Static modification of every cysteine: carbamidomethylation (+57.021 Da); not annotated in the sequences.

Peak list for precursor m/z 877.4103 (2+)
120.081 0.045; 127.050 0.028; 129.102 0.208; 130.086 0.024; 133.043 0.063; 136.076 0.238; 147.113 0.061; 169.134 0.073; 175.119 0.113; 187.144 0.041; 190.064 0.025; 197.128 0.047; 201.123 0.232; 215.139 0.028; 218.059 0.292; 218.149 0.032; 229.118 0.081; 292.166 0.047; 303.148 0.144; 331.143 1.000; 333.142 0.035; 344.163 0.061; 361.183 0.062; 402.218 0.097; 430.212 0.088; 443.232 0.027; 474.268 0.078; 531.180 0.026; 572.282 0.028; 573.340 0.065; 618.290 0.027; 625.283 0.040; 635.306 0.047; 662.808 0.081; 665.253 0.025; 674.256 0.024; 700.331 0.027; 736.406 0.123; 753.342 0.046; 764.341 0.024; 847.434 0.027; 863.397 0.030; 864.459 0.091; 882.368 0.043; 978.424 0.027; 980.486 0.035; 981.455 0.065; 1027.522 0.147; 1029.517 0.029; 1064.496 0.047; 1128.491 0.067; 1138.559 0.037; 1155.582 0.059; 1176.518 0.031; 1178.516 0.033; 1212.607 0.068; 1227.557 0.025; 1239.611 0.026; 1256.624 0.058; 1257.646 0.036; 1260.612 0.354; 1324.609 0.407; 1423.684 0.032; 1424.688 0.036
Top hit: CGLVPVM[Oxidation]VEQYDEAK - firm
Mods: oxidation on M7
Chemical formula: C75H120N18O26S2
Theoretical neutral mass: 1752.8063 Da
Mass error: -0.1 ppm
Neutral mass: 1752.806 Da
Identified fragments: 147.113 y1; 218.149 y2; 625.283 y5; 753.342 y6; 981.455 y8; 1128.491 y9; 1227.557 y10; 1324.609 y11; 662.808 y11(2+); 1423.684 y12; 218.059 b2; 331.143 b3; 430.212 b4; 129.102 y1-18; 130.086 y1-17; 201.123 y2-17; 1064.496 y9-64; 1260.612 y11-64; 133.043 a1; 190.064 a2; 303.148 a3; 402.218 a4; 169.134 int(VP-28); 197.128 int(VP); 229.118 int(VE); 344.163 int(PVM[Oxidation]); 443.232 int(VPVM[Oxidation]); 700.331 int(PVM[Oxidation]VEQ); 136.076 imm. Y; 1424.688 y12 13C

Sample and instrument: Organism of origin: Dicentrarchus labrax. Enzymatic digestion was performed using trypsin. Note that the instrument was Orbitrap Exploris 480.